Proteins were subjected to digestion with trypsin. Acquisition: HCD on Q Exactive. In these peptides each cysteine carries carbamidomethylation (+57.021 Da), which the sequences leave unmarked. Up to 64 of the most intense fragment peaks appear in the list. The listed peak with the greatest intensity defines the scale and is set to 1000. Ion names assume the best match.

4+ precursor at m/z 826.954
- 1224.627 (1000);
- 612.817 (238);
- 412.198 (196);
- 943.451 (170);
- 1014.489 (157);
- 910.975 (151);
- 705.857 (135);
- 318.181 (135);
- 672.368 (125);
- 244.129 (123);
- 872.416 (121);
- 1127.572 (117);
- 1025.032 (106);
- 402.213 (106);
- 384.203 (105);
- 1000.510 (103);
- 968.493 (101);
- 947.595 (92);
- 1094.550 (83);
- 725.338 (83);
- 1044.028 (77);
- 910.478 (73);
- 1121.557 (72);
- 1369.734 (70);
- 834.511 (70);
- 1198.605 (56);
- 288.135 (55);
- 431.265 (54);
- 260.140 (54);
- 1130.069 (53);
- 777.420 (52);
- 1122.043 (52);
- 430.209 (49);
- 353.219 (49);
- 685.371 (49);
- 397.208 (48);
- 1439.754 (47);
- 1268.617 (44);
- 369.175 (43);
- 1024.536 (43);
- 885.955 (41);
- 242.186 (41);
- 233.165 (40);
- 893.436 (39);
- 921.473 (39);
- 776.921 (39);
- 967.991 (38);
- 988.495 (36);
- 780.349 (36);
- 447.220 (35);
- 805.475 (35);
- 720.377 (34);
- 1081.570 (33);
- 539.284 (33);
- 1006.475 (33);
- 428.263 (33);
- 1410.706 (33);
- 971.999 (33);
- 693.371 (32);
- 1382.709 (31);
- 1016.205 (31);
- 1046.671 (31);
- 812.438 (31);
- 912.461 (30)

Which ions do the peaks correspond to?
ion	m/z
y10+	1127.572
y20++	1000.510
b9+	947.595
y22++	1094.550
y21++	1044.028
y23-NH3++	1121.557
b8+	834.511
y11+	1198.605
y23++	1130.069
y15++ isotope	777.420
int. PGEI	397.208
y14+	1439.754
y17++	885.955
b2+	242.186
y18++	921.473
y15++	776.921
y14++	720.377
y19++	971.999
b10+	1046.671
y16++	812.438
y18-H2O++	912.461

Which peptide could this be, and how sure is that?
{"IKPGEIPVLVATSGTAM(ox)AIGALAASEDDRPPLK": "secure, 99%"}

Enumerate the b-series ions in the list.
b2, b8, b9 and b10.

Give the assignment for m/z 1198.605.
Ion: y11+. m/z: 1198.605. Corresponds to the last 11 residues (AASEDDRPPLK), charge 1+.

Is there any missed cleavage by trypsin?
None present.